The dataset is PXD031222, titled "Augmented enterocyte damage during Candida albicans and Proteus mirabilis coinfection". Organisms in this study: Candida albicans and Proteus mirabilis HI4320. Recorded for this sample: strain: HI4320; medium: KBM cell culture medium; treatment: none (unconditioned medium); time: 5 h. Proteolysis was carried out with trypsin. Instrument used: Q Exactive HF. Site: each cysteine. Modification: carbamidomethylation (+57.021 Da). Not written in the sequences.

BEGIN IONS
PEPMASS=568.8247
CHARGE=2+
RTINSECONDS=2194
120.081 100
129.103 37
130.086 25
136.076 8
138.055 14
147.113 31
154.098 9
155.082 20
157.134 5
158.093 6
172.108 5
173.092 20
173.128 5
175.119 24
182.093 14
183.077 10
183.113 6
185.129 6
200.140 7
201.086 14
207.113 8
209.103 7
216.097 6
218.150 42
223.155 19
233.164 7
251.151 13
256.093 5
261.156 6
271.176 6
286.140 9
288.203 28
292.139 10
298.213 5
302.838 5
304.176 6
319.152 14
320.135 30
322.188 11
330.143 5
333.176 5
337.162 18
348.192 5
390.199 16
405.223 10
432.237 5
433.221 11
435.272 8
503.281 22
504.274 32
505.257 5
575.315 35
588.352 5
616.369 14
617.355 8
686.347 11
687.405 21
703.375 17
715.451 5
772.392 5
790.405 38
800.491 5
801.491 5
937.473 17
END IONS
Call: QAHIALLGDAK
ID confidence: 0.99
PTMs: none; Formula: C50H85N15O15; Precursor mass error: -0.1 ppm; Bond coverage: 8 of 10; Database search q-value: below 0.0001; From protein: Acetolactate synthase (ilvG, B4F1U0); Species: Proteus mirabilis; Order taken from the database: Q1-H3
Interpreted peaks:
ion	m/z
y1	147.113
y2	218.150
y3	333.176
y4	390.199
y5	503.281
y6	616.369
y7	687.405
y8	800.491
b3	337.162
y1-H2O	129.103
y1-NH3	130.086
y2-H2O	200.140
b2-H2O	182.093
b2-NH3	183.077
b3-H2O	319.152
b3-NH3	320.135
b4-H2O	432.237
b4-NH3	433.221
a2	172.108
int(LGD)	286.140
int(IAL)	298.213
int(AHI)	322.188
int(HIAL)	435.272
y8 iso1	801.491
Another precursor seems to contribute: EAFSQASELR/2 at m/z 569.28, with y1 175.119, b2 201.086, y2 288.203, y5 575.315, y6 703.375, y7 790.405, y8 937.473